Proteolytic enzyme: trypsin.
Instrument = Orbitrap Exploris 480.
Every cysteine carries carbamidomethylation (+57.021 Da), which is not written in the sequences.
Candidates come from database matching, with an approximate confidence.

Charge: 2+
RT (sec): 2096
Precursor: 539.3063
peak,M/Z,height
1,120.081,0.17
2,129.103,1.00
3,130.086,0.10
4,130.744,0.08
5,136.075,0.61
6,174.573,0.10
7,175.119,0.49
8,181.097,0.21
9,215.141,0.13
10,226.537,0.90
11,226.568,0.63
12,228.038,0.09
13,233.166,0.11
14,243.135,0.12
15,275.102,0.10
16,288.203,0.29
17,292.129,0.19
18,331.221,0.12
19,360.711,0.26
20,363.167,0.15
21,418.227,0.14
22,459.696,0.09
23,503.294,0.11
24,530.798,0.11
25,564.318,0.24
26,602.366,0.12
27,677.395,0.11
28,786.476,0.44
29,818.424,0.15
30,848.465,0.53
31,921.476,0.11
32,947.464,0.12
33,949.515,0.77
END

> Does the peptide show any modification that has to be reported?
None to report.

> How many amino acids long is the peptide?
It contains 9 residues.

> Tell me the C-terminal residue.
R, that is, arginine.

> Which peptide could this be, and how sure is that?
KTNGIFELR, probability 99%

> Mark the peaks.
120.081 immonium F; 175.119 y(1); 288.203 y(2); 530.798 p-NH3 2+; 564.318 y(4); 677.395 y(5); 848.465 y(7); 949.515 y(8)

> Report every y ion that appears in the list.
y1, y2, y4, y5, y7 and y8.

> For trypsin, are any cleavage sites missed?
1, on the C-terminal side of K1.